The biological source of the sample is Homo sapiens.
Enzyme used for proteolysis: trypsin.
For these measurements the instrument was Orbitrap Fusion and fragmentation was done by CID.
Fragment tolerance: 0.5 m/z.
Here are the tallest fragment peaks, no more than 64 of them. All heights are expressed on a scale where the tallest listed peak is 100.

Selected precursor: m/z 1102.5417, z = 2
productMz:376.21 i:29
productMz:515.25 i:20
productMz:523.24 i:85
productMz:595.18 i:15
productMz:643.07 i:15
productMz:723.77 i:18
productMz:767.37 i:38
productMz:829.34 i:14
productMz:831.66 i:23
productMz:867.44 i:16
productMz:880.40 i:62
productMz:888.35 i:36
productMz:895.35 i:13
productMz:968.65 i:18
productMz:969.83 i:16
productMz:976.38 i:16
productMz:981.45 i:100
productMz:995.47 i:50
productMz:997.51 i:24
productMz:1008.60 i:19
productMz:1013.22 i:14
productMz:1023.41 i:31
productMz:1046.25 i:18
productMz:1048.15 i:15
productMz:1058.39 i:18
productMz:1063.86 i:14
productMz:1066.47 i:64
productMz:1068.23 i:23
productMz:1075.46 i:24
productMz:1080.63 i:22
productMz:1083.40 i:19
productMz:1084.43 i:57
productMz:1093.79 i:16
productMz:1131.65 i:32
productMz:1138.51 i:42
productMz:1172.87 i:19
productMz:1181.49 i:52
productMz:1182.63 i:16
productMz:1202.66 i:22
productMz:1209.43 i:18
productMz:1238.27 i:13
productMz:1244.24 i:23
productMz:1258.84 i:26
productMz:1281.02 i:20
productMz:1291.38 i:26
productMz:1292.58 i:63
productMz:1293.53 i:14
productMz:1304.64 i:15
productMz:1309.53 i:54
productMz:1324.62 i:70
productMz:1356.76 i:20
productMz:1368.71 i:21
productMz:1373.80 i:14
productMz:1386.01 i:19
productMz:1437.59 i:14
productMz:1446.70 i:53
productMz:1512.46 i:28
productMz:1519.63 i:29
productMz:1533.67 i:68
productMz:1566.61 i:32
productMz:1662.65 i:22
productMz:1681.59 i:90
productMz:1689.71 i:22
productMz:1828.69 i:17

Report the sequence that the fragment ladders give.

Precursor neutral mass is 2203.069 Da (m/z 1102.5417, charge state 2+).

The y series goes from the C-terminus, and its starting value is water plus a proton (19.018):
y1 376.21: +357.19 = K(+229.16)
y2 523.24: +147.03 = F
y4 767.37: +244.13 = possibly D + E, or F + P, or L/I + M, or M(+15.99) + P
y5 880.40: +113.03 = L/I
y6 995.47: +115.07 = D
y7 1066.47: +71.00 = A
y8 1181.49: +115.02 = D
y9 1309.53: +128.04 = Q
y10 1446.70: +137.17 = H
y11 1533.67: +86.97 = S
y12 1662.65: +128.98 = E
Taking the last y ion from MH+ leaves 541.43 = a gap that this step does not resolve

Series: b; read from: N-terminus; start: a proton (1.007):
b? 895.35: +894.34 = a gap that this step does not resolve
b? 1023.41: +128.06 = Q
b? 1138.51: +115.10 = D
b? 1209.43: +70.92 = A
b? 1324.62: +115.19 = D
b? 1437.59: +112.97 = L/I
b? 1566.61: +129.02 = E
b? 1681.59: +114.98 = D
b? 1828.69: +147.10 = F
Going from the last b ion to the whole peptide (MH+ minus water): 357.38 = K(+229.16)

Result: (541.43 Da)ESHQDADLEDFK(tmt), incomplete where a mass is shown. I and L are not distinguished.

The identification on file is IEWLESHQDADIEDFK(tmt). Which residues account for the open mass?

Gap 541.43 -> IEWL (541.290)
Peptide mass: 2203.064 Da (calculated).

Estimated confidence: 0.99
Fragment ions: 376.21 (y1); 523.24 (y2); 723.77 (y10^2); 767.37 (y4); 867.44 (a7); 880.40 (y5); 888.35 (y13^2); 895.35 (b7); 981.45 (y14^2); 995.47 (y6); 1023.41 (b8); 1046.25 (y15^2); 1066.47 (y7); 1093.79 (prec-H2O^2); 1138.51 (b9); 1181.49 (y8); 1182.63 (y8 iso1); 1209.43 (b10); 1292.58 (y9-NH3); 1293.53 (y9-NH3 iso1); 1309.53 (y9); 1324.62 (b11); 1437.59 (b12); 1446.70 (y10); 1533.67 (y11); 1566.61 (b13); 1662.65 (y12); 1681.59 (b14); 1828.69 (b15)